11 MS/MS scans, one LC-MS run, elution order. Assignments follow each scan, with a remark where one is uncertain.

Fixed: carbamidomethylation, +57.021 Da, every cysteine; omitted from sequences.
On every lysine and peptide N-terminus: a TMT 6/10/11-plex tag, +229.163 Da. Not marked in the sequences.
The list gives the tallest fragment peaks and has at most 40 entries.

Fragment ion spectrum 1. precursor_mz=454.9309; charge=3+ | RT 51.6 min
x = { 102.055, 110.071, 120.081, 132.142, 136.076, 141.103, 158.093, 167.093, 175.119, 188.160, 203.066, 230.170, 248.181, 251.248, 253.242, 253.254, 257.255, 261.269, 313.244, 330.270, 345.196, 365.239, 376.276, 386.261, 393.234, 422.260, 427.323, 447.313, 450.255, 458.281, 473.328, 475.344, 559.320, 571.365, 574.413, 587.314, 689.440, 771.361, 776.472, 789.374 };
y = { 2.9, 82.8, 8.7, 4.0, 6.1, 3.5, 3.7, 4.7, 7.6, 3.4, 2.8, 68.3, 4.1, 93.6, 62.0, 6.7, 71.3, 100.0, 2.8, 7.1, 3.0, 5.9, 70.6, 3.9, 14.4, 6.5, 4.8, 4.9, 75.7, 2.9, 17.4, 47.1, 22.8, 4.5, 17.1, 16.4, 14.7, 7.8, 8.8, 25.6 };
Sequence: YGHSDVVK, 0.99
What each peak is: immonium H 110.07, immonium Y 136.08, int. SD 203.07, tag ion 230.17, a(1) 365.24, y(1) 376.28, b(1) 393.23, a(2) 422.26, b(2) 450.26, y(2) 475.34, a(3) 559.32, y(3) 574.41, b(3) 587.31, y(4) 689.44, b(5)-H2O 771.36, y(5) 776.47, b(5) 789.37

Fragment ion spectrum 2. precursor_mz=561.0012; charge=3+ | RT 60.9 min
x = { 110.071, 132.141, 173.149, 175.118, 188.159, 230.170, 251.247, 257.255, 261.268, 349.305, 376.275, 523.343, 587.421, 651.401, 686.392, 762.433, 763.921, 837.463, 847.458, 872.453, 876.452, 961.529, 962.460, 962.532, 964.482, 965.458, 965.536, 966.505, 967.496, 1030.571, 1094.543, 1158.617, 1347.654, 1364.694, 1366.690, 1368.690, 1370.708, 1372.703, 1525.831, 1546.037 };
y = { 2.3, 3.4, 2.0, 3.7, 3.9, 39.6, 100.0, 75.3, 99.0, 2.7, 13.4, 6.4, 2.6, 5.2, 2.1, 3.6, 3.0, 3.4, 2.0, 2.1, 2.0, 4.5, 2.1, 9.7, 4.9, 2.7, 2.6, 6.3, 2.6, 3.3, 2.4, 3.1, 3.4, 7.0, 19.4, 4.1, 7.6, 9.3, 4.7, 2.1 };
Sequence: KQEGEQFK, 0.90
What each peak is: tag ion 230.17, y(1) 376.28, y(2) 523.34, b(1) 587.42, y(3) 651.40, y(4)-H2O 762.43, y(5) 837.46, y(6) 966.51

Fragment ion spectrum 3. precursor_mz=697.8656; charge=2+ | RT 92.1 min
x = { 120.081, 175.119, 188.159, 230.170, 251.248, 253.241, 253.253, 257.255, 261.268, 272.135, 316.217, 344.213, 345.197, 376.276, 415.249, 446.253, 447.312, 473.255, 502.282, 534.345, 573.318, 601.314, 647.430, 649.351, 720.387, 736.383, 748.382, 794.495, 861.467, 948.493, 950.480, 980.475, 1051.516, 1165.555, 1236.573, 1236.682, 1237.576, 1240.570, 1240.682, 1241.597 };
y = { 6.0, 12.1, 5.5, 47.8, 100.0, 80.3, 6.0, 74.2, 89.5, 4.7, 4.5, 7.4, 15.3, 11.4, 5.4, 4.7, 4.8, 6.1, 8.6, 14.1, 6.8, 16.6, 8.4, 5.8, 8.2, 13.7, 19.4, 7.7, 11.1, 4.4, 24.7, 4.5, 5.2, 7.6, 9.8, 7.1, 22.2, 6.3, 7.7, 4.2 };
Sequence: NASFSVDVGNR, 0.90
What each peak is: immonium F 120.08, y(1) 175.12, tag ion 230.17, y(2)-NH3 272.14, a(1) 316.22, b(1) 344.21, b(2) 415.25, b(3) 502.28, b(4) 649.35, b(5) 736.38, b(7) 950.48, y(9) 980.48, y(10) 1051.52
Likely co-fragmented peptide: DQQFISAK, 2+, precursor 697.91. Ions: y(1) 376.28, y(2) 447.31, b(2) 473.26, y(3) 534.35, b(3) 601.31, y(4) 647.43, b(4) 748.38, y(5) 794.50, b(5) 861.47, b(6) 948.49

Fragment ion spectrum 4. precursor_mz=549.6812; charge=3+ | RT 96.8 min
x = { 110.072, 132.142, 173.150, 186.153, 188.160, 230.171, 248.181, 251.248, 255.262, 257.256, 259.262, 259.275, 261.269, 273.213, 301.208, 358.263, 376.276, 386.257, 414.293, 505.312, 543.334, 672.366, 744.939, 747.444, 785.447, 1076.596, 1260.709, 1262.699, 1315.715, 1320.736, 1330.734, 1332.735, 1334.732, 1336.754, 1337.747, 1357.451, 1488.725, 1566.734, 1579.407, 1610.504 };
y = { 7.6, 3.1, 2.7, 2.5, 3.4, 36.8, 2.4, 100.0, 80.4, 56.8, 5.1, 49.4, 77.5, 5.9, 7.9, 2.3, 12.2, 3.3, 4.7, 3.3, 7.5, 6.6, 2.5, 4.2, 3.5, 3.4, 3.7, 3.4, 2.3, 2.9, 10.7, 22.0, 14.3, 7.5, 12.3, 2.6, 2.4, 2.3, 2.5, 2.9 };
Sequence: AIEELKEK, 0.90
What each peak is: tag ion 230.17, a(1) 273.21, b(1) 301.21, y(1)-H2O 358.26, y(1) 376.28, b(2) 414.29, y(2) 505.31, b(3) 543.33, b(4) 672.37, b(5) 785.45

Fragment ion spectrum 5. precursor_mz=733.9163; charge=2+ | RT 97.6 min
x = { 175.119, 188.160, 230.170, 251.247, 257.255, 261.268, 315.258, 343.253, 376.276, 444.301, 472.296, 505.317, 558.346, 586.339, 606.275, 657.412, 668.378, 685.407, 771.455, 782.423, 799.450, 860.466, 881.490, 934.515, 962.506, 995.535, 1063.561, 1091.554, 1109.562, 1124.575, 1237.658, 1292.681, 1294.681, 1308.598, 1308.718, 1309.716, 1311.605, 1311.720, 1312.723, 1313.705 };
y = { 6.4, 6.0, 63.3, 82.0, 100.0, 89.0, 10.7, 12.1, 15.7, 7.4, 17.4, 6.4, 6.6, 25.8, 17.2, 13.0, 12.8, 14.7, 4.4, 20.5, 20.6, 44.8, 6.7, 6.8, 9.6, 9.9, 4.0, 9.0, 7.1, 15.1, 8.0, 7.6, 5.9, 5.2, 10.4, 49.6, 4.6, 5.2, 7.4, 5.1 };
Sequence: LENVNYEK, 0.99
What each peak is: tag ion 230.17, a(1) 315.26, b(1) 343.25, y(1) 376.28, a(2) 444.30, b(2) 472.30, y(2) 505.32, a(3) 558.35, b(3) 586.34, a(4) 657.41, y(3) 668.38, b(4) 685.41, a(5) 771.46, y(4) 782.42, b(5) 799.45, y(5) 881.49, a(6) 934.52, b(6) 962.51, y(6) 995.54, a(7) 1063.56, b(7) 1091.55, y(7) 1124.58

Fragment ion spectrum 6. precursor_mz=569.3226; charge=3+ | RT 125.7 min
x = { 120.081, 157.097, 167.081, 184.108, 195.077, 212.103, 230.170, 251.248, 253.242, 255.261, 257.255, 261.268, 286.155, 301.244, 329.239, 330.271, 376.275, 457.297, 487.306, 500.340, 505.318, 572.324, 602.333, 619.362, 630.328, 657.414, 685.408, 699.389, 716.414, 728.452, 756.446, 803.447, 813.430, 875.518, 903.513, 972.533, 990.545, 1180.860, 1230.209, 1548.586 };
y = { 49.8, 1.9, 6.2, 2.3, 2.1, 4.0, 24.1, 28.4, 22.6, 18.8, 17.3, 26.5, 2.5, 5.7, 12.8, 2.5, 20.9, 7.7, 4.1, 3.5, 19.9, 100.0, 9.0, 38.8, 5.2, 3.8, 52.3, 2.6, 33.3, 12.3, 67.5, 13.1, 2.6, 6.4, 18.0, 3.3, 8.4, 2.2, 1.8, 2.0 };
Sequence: VQDLAFSPNEK, 0.99
What each peak is: immonium F 120.08, int. PN-CO 184.11, int. PN 212.10, tag ion 230.17, a(1) 301.24, b(1) 329.24, y(1) 376.28, b(2) 457.30, y(2)-H2O 487.31, y(2) 505.32, b(3) 572.32, y(3)-NH3 602.33, y(3) 619.36, a(4) 657.41, b(4) 685.41, y(4)-NH3 699.39, y(4) 716.41, a(5) 728.45, b(5) 756.45, y(5) 803.45, a(6) 875.52, b(6) 903.51, b(7)-H2O 972.53, b(7) 990.55

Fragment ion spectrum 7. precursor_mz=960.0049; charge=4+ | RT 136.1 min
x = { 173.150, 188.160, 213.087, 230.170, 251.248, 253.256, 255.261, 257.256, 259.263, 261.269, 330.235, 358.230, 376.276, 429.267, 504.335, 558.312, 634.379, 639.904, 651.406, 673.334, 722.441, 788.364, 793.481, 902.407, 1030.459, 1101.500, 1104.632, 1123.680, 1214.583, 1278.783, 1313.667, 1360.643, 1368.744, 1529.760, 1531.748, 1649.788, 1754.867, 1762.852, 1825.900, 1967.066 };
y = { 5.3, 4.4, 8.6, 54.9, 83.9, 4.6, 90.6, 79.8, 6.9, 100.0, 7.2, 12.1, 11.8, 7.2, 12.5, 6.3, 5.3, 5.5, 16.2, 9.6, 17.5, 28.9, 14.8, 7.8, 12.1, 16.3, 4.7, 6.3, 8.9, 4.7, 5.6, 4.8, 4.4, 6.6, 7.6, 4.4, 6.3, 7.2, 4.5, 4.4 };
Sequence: QAEDDNQALKDQLEEEEDQKAAFQK, 0.99
What each peak is: tag ion 230.17, a(1) 330.24, b(1) 358.23, y(1) 376.28, b(2) 429.27, y(2) 504.34, b(3) 558.31, y(3)-NH3 634.38, y(7)(2+) 639.90, y(3) 651.41, b(4) 673.33, y(4) 722.44, b(5) 788.36, y(5) 793.48, b(6) 902.41, b(7) 1030.46, b(8) 1101.50, b(9) 1214.58, y(7) 1278.78, y(17)(2+) 1368.74

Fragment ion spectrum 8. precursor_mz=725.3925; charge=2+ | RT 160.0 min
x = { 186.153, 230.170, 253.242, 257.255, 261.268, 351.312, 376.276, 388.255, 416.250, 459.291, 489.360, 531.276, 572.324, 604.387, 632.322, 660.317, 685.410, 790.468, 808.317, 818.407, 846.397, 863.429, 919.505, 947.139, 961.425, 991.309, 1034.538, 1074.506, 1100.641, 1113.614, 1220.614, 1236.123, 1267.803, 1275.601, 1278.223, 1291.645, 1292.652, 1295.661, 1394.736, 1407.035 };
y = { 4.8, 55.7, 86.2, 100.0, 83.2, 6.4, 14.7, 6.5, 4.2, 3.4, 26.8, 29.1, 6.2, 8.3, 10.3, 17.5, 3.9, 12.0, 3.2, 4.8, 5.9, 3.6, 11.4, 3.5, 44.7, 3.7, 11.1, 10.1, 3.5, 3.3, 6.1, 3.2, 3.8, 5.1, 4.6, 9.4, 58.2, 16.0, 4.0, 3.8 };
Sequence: WDEWDLK, 0.99
What each peak is: tag ion 230.17, y(1) 376.28, a(1) 388.26, b(1) 416.25, y(2) 489.36, b(2) 531.28, y(3) 604.39, a(3) 632.32, b(3) 660.32, y(4) 790.47, a(4) 818.41, b(4) 846.40, y(5) 919.51, b(5) 961.43, y(6) 1034.54, b(6) 1074.51

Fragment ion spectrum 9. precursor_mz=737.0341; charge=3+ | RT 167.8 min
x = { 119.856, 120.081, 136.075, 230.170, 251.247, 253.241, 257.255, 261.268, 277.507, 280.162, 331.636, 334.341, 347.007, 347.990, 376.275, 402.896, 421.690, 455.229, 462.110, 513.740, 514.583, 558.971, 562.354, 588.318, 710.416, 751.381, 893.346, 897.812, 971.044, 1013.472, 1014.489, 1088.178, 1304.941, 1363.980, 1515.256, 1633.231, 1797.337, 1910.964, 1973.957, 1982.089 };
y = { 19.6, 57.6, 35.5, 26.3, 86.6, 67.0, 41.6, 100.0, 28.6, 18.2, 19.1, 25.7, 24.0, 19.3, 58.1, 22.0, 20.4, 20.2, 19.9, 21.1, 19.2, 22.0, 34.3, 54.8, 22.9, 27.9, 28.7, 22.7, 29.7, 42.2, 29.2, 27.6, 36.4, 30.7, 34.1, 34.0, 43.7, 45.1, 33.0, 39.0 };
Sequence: TQEYFDEGEATFWK, 0.90
What each peak is: immonium F 120.08, immonium Y 136.08, tag ion 230.17, y(1) 376.28, y(2) 562.35, b(3) 588.32, b(4) 751.38, b(6) 1013.47

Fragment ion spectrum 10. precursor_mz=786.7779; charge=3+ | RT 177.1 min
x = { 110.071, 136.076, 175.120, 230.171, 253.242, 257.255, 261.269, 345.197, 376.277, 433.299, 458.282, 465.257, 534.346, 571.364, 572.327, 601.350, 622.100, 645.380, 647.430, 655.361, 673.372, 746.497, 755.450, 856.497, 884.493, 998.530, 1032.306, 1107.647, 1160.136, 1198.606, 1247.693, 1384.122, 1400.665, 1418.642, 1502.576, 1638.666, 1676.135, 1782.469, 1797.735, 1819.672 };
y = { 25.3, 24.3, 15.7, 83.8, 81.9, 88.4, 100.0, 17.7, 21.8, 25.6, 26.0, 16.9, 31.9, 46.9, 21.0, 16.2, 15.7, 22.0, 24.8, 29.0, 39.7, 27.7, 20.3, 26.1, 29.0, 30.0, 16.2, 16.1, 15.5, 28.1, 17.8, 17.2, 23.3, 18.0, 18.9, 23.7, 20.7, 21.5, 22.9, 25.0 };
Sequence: IDLPSENAESDVIVITGK, 0.98
What each peak is: tag ion 230.17, y(1) 376.28, y(2) 433.30, b(2) 458.28, y(3) 534.35, b(3) 571.36, y(10)(2+) 645.38, y(4) 647.43, y(5) 746.50, b(5) 755.45, a(6) 856.50, b(6) 884.49, b(7) 998.53, b(9) 1198.61, b(11) 1400.67

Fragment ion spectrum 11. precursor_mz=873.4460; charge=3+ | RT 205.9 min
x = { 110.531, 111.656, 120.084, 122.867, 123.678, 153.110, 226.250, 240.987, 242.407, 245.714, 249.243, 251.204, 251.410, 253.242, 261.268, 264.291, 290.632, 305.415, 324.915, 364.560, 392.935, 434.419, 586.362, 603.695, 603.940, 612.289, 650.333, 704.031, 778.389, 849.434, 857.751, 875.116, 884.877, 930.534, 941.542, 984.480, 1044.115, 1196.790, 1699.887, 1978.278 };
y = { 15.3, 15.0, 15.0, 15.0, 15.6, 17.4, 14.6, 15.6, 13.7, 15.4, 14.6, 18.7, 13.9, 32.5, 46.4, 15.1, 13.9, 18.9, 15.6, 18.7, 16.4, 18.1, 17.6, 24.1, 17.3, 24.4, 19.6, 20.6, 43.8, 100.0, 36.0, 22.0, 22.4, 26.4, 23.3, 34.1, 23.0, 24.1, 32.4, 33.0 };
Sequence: SAFDQAITELDTLNEDSYK, 0.60
What each peak is: b(4) 650.33, b(5) 778.39, b(6) 849.43, y(6) 984.48

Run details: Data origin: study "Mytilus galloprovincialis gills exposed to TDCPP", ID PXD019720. The sample was obtained from Mytilus galloprovincialis. Sample conditions: run type: fraction series; material: gills; mixed conditions: control, solvent control (acetone) and TDCPP 10 µg/L at 7 and 28 days; extract: high pH reversed-phase peptide fraction; fraction: fraction 4. The sample was digested using trypsin. Data acquired on LTQ Orbitrap Elite.